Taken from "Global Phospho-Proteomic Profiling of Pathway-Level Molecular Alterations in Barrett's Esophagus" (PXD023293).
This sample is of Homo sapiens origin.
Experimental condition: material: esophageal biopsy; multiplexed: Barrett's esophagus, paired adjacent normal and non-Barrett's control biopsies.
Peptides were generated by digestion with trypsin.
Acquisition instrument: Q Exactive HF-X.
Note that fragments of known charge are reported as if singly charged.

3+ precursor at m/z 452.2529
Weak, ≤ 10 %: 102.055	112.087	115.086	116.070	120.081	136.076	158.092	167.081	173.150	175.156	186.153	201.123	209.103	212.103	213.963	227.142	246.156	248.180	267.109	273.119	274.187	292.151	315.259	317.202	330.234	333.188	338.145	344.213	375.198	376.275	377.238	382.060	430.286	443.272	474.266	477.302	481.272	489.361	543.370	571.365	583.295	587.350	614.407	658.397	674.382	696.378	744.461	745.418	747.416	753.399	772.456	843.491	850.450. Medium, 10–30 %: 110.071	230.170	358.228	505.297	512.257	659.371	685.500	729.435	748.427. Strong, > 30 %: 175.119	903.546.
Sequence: (tmt)-QFPGLAHEAR
P(correct): 99%
Modified residues: a TMT 6/10/11-plex tag on the N-terminus
Elemental formula: C58[13C]4H96N17[15N]O16
Calculated monoisotopic mass: 1353.7356 Da
Precursor error: +0.9 ppm
Matched intensity: 48%
Backbone bonds with an ion: 9 of 9
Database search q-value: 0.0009
Protein: Protein O-linked-mannose beta-1,4-N-acetylglucosaminyltransferase 2 (POMGNT2, Q8NAT1)
Taxon: Homo sapiens
Precursor neutral mass: 1353.737 Da
Order not shown by the fragments: none
Assigned peaks:
ion	m/z
imm. E	102.06
imm. H	110.07
imm. R-NH3	112.09
imm. F	120.08
y1-NH3	158.09
y1	175.12
cleaved tag	230.17
y2	246.16
y5 2+	292.15
a1	330.23
AHE internal	338.15
b1	358.23
y3	375.20
a2	477.30
b2	505.30
y4	512.26
y5	583.30
b4	659.37
y6	696.38
a5	744.46
y7	753.40
b5	772.46
b6	843.49
y8	850.45